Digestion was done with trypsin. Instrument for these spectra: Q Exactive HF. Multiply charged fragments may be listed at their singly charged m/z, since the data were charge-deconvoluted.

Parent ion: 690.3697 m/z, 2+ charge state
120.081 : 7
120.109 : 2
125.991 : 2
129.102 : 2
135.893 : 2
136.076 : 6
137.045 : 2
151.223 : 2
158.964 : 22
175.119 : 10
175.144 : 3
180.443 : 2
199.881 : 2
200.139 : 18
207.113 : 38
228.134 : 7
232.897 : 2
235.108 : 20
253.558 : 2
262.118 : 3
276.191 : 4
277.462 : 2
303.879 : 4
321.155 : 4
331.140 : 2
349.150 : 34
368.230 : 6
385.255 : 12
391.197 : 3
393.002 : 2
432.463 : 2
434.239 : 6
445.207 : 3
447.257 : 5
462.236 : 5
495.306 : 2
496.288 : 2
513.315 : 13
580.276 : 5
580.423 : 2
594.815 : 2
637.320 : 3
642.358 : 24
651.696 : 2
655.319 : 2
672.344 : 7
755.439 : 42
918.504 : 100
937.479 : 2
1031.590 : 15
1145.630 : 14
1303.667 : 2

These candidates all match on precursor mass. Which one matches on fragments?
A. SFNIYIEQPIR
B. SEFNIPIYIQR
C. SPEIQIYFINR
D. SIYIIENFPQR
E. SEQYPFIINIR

(A)
How many b and y ions does each candidate match? 11 for A, 1 for B, 1 for C, 1 for D and 1 for E.

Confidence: 99%
Peak labels: 120.081 imm(F); 136.076 imm(Y); 175.119 y1; 200.139 NI-28 internal; 207.113 a2; 228.134 NI internal; 235.108 b2; 262.118 FN internal; 321.155 a3; 331.140 b3-18; 349.150 b3; 368.230 y3-17; 385.255 y3; 391.197 NIY internal; 434.239 a4; 445.207 b4-17; 462.236 b4; 495.306 y4-18; 496.288 y4-17; 513.315 y4; 642.358 y5; 755.439 y6; 918.504 y7; 1031.590 y8; 1145.630 y9